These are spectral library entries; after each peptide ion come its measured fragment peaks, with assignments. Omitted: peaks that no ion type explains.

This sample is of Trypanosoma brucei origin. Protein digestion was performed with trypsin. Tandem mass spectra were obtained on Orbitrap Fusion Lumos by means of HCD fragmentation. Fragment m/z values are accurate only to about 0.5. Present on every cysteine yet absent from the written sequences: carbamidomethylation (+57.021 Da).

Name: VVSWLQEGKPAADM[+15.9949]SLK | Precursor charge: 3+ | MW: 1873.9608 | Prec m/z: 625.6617
mass	Height	Annotation
159.13	22	immonium W
171.12	100	a2
199.15	40	b2
242.19	22	y2-H2O
258.18	14	a3
494.30	18	y4
563.24	12	b10^2
582.16	16	y11^2
589.36	20	b11-H2O^2
702.65	30	y13^2
839.19	56	y15^2
848.52	54	y8
849.50	18	y8 M+1
888.75	14	y16^2
1033.59	18	y10
1034.60	12	y10 M+1
1162.67	12	y11
Certainty: high, 99%